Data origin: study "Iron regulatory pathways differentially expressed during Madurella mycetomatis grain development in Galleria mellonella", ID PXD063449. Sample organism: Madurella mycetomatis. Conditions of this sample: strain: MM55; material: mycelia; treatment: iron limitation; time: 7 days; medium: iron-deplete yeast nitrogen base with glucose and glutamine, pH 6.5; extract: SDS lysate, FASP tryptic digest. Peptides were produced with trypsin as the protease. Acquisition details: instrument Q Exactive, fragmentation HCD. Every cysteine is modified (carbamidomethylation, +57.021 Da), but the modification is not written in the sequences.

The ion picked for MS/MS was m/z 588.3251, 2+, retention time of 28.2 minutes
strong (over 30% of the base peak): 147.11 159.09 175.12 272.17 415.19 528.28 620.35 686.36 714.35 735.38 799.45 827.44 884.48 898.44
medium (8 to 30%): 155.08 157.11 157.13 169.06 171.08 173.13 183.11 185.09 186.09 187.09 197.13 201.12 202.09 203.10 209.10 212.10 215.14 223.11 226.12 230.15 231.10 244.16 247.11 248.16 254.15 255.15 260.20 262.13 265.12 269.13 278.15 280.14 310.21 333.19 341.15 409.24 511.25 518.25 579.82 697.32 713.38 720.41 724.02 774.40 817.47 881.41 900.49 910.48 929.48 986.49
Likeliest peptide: REEIWLTTK (confidence 99%)
PTMs: none
Mass error: +0.9 ppm
Share of listed intensity explained: 36%
Cleavages seen: 6 of 8
From protein: Glycerol 2-dehydrogenase (NADP(+)) (MMYC01_204901, A0A175W6C4)
Protein positions: 72-80
Precursor neutral mass: 1174.636 Da
Annotated peaks: 147.11 = y1, 159.09 = imm. W, 230.15 = y2-H2O, 248.16 = y2, 269.13 = b2-NH3, 415.19 = b3, 511.25 = b4-NH3, 528.28 = b4, 579.82 = precursor-NH3++, 686.36 = a5, 697.32 = b5-NH3, 714.35 = b5, 799.45 = a6, 827.44 = b6, 910.48 = b7-H2O